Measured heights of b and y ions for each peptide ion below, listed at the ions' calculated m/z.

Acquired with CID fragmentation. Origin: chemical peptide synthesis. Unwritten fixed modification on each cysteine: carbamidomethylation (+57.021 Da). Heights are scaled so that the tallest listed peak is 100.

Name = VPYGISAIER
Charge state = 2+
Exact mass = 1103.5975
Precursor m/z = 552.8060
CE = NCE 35
MZ  rel. int. (%)  annotation
175.119  1  y1
197.128  5  b2
288.161  2  y5++
304.162  2  y2
344.703  1  y6++
360.192  4  b3
373.214  1  y7++
417.213  6  b4
417.246  6  y3
454.745  8  y8++
488.283  6  y4
503.272  100  y9++
530.297  9  b5
575.315  28  y5
617.329  1  b6
688.366  8  b7
688.399  8  y6
745.420  26  y7
801.451  1  b8
908.484  29  y8
930.493  2  b9
1005.536  4  y9
//

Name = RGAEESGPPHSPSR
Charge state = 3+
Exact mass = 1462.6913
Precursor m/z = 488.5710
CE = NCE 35
MZ  rel. int. (%)  annotation
175.119  4  y1
180.106  1  y3++
207.608  2  b4++
214.130  1  b2
262.151  1  y2
272.130  1  b5++
285.167  2  b3
292.151  12  y5++
315.646  1  b6++
340.677  12  y6++
344.156  2  b7++
359.204  29  y3
389.204  67  y7++
392.683  7  b8++
414.210  16  b4
417.714  13  y8++
441.209  4  b9++
446.236  63  y4
461.230  55  y9++
509.739  32  b10++
525.752  6  y10++
543.252  63  b5
553.255  27  b11++
583.295  32  y5
601.781  1  b12++
625.792  1  y12++
630.284  12  b6
645.297  9  b13++
654.302  9  y13++
680.347  81  y6
687.306  100  b7
777.400  6  y7
784.358  5  b8
834.422  2  y8
881.411  1  b9
921.454  1  y9
1018.470  1  b10
1050.496  1  y10
1105.502  1  b11
1179.539  1  y11
1202.555  1  b12
1307.597  1  y13
//

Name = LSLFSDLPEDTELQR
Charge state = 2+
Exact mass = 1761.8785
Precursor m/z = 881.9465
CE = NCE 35
MZ  rel. int. (%)  annotation
303.178  1  y2
314.207  1  b3
416.262  2  y3
461.276  2  b4
494.241  1  y8++
545.304  3  y4
548.308  1  b5
608.296  1  y10++
646.352  9  y5
651.812  1  y11++
663.335  7  b6
725.346  4  y12++
761.379  3  y6
776.419  19  b7
781.888  6  y13++
825.404  1  y14++
890.421  2  y7
987.474  100  y8
1002.514  1  b9
1100.558  13  y9
1117.541  2  b10
1215.585  9  y10
1218.589  1  b11
1302.617  14  y11
1347.631  1  b12
1449.686  3  y12
1460.716  1  b13
1562.770  1  y13
1588.774  2  b14
1649.802  1  y14
//

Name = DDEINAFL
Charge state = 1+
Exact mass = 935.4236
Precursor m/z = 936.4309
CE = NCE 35
MZ  rel. int. (%)  annotation
279.170  1  y2
350.207  1  y3
360.104  2  b3
464.250  4  y4
473.188  2  b4
577.334  3  y5
587.231  4  b5
658.268  53  b6
706.377  1  y6
805.336  100  b7
821.404  1  y7
//

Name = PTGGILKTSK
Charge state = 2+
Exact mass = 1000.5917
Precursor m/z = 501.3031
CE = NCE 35
MZ  rel. int. (%)  annotation
147.113  1  y1
199.108  20  b2
234.145  4  y2
256.129  2  b3
313.151  8  b4
334.211  1  b7++
335.193  16  y3
345.231  1  y6++
402.253  19  y8++
426.235  17  b5
428.250  4  b9++
452.777  50  y9++
463.287  14  y4
539.319  10  b6
576.372  30  y5
667.414  10  b7
689.456  6  y6
746.477  11  y7
768.461  6  b8
803.499  100  y8
855.493  12  b9
904.546  36  y9
//